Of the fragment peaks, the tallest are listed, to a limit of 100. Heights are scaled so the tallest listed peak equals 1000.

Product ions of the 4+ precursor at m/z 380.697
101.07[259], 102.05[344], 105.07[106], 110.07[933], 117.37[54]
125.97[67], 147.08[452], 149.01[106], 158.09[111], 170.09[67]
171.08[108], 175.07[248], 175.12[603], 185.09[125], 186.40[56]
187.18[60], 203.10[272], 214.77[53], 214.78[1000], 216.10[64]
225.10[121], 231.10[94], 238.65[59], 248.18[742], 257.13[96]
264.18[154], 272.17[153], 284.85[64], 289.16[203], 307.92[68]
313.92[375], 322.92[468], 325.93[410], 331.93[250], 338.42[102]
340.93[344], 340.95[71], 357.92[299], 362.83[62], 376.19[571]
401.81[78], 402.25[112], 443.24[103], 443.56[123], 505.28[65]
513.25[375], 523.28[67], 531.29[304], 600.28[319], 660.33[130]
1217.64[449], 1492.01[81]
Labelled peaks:
ion	m/z
y1+	175.12
y2+	289.16
y3+	376.19
y4+	513.25
y4++	257.13
y5+	600.28
y1-NH3+	158.09
Q immonium	101.07
H immonium	110.07
Peptide call: (tmt)-SSQSSTLSHSNR (prob. 90%)
Modifications: a TMT 6/10/11-plex tag on the N-terminus | Chemical formula: C57[13C]4H103N20[15N]O24 | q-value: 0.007 | Protein's organism: Homo sapiens | Neutral mass: 1518.759 Da

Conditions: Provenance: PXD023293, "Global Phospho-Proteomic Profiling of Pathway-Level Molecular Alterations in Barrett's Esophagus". Derived from Homo sapiens. Sample details: material: esophageal biopsy; multiplexed: Barrett's esophagus, paired adjacent normal and non-Barrett's control biopsies. The sample was digested using trypsin. For these measurements the instrument was Q Exactive HF-X. Multiply charged fragments may be listed at their singly charged m/z, since the data were charge-deconvoluted.